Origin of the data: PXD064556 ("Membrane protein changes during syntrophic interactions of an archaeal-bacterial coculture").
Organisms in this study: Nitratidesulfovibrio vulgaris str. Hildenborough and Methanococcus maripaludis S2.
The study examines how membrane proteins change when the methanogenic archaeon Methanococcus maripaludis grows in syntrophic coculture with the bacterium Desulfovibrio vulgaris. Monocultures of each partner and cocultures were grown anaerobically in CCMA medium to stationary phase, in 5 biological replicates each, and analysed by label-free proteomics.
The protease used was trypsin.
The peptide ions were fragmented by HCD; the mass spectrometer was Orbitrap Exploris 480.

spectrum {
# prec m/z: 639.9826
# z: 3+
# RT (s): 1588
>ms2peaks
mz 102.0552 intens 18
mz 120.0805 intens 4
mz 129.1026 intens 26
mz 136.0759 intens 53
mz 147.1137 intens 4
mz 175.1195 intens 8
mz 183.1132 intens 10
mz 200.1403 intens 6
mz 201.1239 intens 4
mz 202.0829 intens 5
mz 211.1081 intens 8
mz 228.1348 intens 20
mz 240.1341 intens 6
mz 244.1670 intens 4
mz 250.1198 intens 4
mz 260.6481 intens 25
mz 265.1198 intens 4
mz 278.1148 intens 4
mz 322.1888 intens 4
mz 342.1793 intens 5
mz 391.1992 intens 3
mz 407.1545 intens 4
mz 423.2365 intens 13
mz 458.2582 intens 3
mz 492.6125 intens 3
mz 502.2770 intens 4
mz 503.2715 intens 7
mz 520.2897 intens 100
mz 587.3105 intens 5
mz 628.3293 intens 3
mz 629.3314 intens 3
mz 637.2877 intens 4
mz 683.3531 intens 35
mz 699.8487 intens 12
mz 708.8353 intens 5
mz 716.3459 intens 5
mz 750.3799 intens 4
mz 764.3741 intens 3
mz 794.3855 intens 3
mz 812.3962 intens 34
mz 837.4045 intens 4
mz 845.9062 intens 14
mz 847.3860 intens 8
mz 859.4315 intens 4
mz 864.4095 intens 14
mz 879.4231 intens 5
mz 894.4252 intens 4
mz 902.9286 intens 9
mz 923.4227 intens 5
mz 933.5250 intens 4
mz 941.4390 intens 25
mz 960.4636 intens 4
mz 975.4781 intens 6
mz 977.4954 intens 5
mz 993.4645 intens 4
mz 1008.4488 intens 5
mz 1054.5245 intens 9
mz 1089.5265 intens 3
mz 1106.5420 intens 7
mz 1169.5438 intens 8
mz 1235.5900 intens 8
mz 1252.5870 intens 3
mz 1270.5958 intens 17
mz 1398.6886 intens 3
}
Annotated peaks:
102.0552: Imm-E
120.0805: Imm-F
136.0759: Imm-Y
175.1195: y1
200.1403: a2
211.1081: b2-NH3
228.1348: b2
250.1198: int(NY-CO)
260.6481: y4++
278.1148: int(NY)
322.1888: y2
342.1793: y5++
391.1992: b3
407.1545: int(NYE)
423.2365: y3
502.2770: y4-H2O
520.2897: y4
683.3531: y5
699.8487: y11++
764.3741: y12++
794.3855: y6-H2O
812.3962: y6
845.9062: y13++
847.3860: b7-NH3
864.4095: b7
902.9286: y14++
923.4227: y7-H2O
941.4390: y7
960.4636: b8-NH3
977.4954: b8
1054.5245: y8
1106.5420: b9
1169.5438: y9
1235.5900: b10
1252.5870: y10-H2O
1270.5958: y10
1398.6886: y11
Proposed sequence: LNYEKTDIEEYPTFR, probability 99%
Mods: none
Molecular formula: C87H128N20O29
Explained intensity: 78%
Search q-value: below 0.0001
Protein match: O-phospho-L-seryl-tRNA:Cys-tRNA synthase (MMP1240, Q6LXV6)
Protein positions: 123-137
Stretches of unproven order: none